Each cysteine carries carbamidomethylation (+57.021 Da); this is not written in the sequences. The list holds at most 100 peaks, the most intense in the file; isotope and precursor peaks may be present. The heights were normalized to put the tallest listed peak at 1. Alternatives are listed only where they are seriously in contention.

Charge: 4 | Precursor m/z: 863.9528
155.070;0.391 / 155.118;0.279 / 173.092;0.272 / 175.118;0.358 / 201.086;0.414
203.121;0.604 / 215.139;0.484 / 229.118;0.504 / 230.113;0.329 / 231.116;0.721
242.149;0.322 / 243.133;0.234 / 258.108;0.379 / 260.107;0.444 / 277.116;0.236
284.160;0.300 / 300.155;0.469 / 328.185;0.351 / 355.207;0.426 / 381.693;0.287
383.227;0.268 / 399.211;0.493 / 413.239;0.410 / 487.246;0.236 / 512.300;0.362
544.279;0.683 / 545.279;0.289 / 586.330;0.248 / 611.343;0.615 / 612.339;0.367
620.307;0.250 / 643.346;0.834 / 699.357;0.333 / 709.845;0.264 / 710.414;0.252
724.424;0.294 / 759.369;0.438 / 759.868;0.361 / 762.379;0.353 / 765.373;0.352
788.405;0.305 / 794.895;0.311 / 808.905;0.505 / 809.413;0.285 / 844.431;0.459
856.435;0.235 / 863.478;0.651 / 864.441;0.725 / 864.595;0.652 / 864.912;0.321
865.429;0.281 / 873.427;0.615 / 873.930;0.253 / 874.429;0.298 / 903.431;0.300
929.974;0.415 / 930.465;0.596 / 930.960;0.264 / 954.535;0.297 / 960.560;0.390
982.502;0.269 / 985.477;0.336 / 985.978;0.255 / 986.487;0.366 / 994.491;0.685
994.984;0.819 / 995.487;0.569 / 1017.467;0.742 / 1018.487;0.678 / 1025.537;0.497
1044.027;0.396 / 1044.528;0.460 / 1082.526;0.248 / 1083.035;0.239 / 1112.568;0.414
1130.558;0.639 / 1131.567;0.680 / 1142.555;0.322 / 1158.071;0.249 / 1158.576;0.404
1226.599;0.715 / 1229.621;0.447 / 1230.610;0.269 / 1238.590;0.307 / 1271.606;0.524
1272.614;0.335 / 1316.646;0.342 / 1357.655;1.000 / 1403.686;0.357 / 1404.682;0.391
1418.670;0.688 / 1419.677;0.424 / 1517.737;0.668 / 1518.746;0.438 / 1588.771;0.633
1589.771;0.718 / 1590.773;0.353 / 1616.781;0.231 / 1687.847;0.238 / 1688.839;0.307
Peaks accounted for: 175.118 -> y1, 203.121 -> a2, 231.116 -> b2, 300.155 -> internal AEV, 328.185 -> internal DLV, 383.227 -> internal PTIA, 399.211 -> y3, 413.239 -> internal IAEV, 512.300 -> y4, 544.279 -> b5, 545.279 -> b5+i, 611.343 -> internal PTIAID, 620.307 -> y16³⁺, 643.346 -> b6, 759.369 -> y13²⁺, 759.868 -> y13²⁺+i, 788.405 -> y6, 808.905 -> y14²⁺, 809.413 -> y14²⁺+i, 873.427 -> y15²⁺, 873.930 -> y15²⁺+i, 874.429 -> y15²⁺+2i, 903.431 -> y7, 929.974 -> y16²⁺, 954.535 -> b9, 985.477 -> y17-H2O²⁺, 985.978 -> y17-H2O²⁺+i, 986.487 -> y17-H2O²⁺+2i, 994.491 -> y17²⁺, 1017.467 -> y8, 1044.027 -> y18²⁺, 1044.528 -> y18²⁺+i, 1130.558 -> y9, 1131.567 -> y9+i, 1158.071 -> y20²⁺, 1158.576 -> y20²⁺+i, 1229.621 -> y10, 1316.646 -> y11, 1403.686 -> y12, 1404.682 -> y12+i, 1517.737 -> y13, 1518.746 -> y13+i, 1616.781 -> y14
Potential peptides:
1. VMIAEVPTIAIDLVEIEVNSSVLNDEFISHR (99%)
Modifications: none | Precursor mass error: -2.5 ppm | Share of listed intensity explained: 45% | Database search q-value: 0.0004 | Precursor neutral mass: 3451.782 Da | Order not fixed by the main ion series: V1-M2, I3-E5, P7-I9, A10-I11, D12-L13, E26-F27, S29-H30

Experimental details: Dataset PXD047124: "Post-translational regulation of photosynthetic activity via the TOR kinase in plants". Material from Nicotiana benthamiana was analysed. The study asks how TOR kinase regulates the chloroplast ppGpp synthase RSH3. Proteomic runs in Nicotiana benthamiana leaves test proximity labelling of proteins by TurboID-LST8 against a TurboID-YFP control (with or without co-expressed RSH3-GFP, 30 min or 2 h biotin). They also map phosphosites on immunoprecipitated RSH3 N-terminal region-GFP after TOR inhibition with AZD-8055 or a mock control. The protease here was trypsin. How were the spectra acquired? On Q Exactive, using HCD.